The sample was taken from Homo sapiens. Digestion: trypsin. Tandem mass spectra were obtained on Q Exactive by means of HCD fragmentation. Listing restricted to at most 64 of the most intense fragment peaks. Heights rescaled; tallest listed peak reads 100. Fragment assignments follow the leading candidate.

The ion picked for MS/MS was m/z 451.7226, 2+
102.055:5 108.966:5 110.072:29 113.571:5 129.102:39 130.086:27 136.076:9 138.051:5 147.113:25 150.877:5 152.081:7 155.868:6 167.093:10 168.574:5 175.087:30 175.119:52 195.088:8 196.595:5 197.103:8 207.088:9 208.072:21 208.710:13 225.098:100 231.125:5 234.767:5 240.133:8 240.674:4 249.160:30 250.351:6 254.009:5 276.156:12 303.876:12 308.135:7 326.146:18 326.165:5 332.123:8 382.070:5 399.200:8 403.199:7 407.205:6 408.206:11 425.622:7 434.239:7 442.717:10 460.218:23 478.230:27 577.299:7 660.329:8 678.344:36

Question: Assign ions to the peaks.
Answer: y1+ 147.11, y2+ 276.16, y3+ 478.23, y4+ 577.30, y5+ 678.34, y6++ 408.21, b2+ 225.10, b3+ 326.15, y1-H2O+ 129.10, y1-NH3+ 130.09, y3-H2O+ 460.22, y5-H2O+ 660.33, y6-H2O++ 399.20, b2-H2O+ 207.09, b3-H2O+ 308.14, b4-H2O+ 407.21, a2+ 197.10, precursor-H2O++ 442.72, internal W(+15.99)E 332.12, internal TVW(+15.99) 403.20, imm E 102.06, imm H 110.07

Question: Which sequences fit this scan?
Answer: SHTVW(+15.99)EK - 90%

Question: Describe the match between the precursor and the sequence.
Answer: We calculate m/z 451.7220, so the error is +1.4 ppm.

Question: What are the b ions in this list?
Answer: b2 and b3.